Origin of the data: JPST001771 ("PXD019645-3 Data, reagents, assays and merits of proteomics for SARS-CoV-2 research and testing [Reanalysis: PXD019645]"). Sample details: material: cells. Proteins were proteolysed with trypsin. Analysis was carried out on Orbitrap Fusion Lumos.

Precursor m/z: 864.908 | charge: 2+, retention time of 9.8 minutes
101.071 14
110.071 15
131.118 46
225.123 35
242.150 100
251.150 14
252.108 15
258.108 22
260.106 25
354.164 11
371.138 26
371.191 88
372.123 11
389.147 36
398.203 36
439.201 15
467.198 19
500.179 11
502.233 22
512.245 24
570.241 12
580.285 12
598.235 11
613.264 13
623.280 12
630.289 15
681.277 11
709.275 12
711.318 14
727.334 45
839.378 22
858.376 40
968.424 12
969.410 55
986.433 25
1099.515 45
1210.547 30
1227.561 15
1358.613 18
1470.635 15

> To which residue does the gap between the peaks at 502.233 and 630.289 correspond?
The peaks are 128.056 apart, matching glutamine (Q) with residue mass 128.059.

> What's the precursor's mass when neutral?
Evaluating 2 × (m/z − 1.00728) gives 1727.801 Da.

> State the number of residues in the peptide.
14 amino acid residues.

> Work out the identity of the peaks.
- y3 +HLE, 398.203
- y4 +N, 512.245
- y6 +SQ, 727.334
- y7 +M, 858.376
- y8 +Q, 986.433
- y9 +I, 1099.515
- y11 +MQ, 1358.613
- b2 +LQ, 242.150
- b3 +E, 371.191
- b4 +M, 502.233
- b5 +Q, 630.289
- y5-NH3, 623.280
- y8-H2O, 968.424
- y8-NH3, 969.410
- y10-NH3, 1210.547
- y12-NH3, 1470.635
- b2-NH3, 225.123
- b3-NH3, 354.164
- b5-NH3, 613.264
- internal HL, 251.150
- internal NH, 252.108
- internal QE, 258.108
- internal MQ, 260.106
- internal QEM-H2O, 371.138
- internal QEM, 389.147
- internal SQNH, 467.198
- Q immonium, 101.071
- H immonium, 110.071

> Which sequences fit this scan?
LQEMQIQMSQNHLE
Confidence in the match: very high
Alternative assignments: n/a

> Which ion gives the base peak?
The peak at m/z 242.150 is assigned to b2, which represents the first 2 residues (LQ), charge 1+.